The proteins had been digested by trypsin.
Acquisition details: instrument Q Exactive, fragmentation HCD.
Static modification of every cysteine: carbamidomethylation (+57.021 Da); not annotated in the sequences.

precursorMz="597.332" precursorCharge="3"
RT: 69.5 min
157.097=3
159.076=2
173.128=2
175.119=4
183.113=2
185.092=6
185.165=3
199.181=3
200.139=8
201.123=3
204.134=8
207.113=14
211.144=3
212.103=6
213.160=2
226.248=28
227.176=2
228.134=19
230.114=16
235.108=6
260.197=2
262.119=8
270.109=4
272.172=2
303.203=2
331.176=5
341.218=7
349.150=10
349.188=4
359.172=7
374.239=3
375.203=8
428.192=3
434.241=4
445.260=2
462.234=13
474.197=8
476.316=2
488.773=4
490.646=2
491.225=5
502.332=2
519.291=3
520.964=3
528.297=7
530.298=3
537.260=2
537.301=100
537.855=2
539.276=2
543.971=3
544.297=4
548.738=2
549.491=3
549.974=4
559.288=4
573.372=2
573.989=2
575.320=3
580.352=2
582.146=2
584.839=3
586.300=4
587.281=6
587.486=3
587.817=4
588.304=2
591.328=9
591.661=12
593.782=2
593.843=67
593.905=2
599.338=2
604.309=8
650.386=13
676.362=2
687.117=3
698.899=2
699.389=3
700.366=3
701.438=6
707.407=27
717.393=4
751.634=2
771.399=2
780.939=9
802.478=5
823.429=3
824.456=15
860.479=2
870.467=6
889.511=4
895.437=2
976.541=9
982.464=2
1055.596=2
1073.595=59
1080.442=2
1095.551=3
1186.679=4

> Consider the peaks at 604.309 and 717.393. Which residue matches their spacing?
Spacing 113.084 -> leucine or isoleucine (L/I), residue mass 113.084.

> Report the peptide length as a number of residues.
Peptide length = 19 residues.

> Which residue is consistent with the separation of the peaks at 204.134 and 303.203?
The match is valine (V): gap 99.069, residue mass 99.068.

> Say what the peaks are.
204.134 is y2 | 303.203 is y3 | 374.239 is y4 | 502.332 is y5 | 573.372 is y6 | 802.478 is y9 | 889.511 is y10 | 445.260 is y10²⁺ | 976.541 is y11 | 488.773 is y11²⁺ | 1073.595 is y12 | 537.301 is y12²⁺ | 1186.679 is y13 | 593.843 is y13²⁺ | 650.386 is y14²⁺ | 707.407 is y15²⁺ | 780.939 is y16²⁺ | 520.964 is y16³⁺ | 824.456 is y17²⁺ | 549.974 is y17³⁺ | 230.114 is b3 | 491.225 is b5 | 604.309 is b6 | 717.393 is b7 | 528.297 is y12-H2O²⁺ | 584.839 is y13-H2O²⁺ | 698.899 is y15-NH3²⁺ | 212.103 is b3-H2O | 359.172 is b4-H2O | 474.197 is b5-NH3 | 586.300 is b6-H2O | 587.281 is b6-NH3 | 699.389 is b7-H2O | 700.366 is b7-NH3 | 591.328 is prec-H2O³⁺ | 591.661 is prec-NH3³⁺ | 157.097 is int(VG) | 159.076 is int(AS) | 185.092 is int(PS) | 199.181 is int(II-CO) | 200.139 is int(AK) | 207.113 is int(SF-CO) | 211.144 is int(IP) | 227.176 is int(II) | 228.134 is int(NI) | 235.108 is int(SF) | 262.119 is int(FN) | 341.218 is int(NII) | 349.150 is int(SFN) | 375.203 is int(FNI) | 462.234 is int(SFNI)

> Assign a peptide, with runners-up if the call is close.
- AASFNIIPSSTGAAKAVGK - very strong, 99%